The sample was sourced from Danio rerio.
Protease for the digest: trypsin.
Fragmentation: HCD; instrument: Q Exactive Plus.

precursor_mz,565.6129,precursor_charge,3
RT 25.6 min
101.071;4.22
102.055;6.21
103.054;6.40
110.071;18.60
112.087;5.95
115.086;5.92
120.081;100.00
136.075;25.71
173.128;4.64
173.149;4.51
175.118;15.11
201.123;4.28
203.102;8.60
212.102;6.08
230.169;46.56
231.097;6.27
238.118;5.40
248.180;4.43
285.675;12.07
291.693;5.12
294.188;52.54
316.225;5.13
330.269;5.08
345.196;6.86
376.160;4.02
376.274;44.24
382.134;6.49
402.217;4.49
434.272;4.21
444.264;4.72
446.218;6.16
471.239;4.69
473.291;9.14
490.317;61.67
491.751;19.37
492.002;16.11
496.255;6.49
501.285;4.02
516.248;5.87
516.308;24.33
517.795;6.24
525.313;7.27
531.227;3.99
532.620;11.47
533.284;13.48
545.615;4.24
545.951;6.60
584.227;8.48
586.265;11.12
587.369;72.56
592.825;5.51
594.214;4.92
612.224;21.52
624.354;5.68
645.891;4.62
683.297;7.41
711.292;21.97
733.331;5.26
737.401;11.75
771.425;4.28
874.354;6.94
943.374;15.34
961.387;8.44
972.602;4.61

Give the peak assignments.
ion	m/z
y1	376.274
y2	490.317
y3	587.369
y3^2	294.188
b2	231.097
b5	612.224
b6	711.292
b7	874.354
b8	961.387
y2-NH3	473.291
y3-NH3^2	285.675
b5-H2O	594.214
b8-H2O	943.374
a2	203.102
a5	584.227
a6	683.297
internal PN	212.102
internal EDH	382.134
immonium E	102.055
immonium H	110.071
immonium F	120.081
immonium Y	136.075
whole tag	230.169

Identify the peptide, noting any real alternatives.
TEEDHVYSFPNK[TMT6plex], near certain, 99%

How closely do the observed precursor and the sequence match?
Computed m/z 565.6123, giving +1.1 ppm error.

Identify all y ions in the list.
y1, y2 and y3.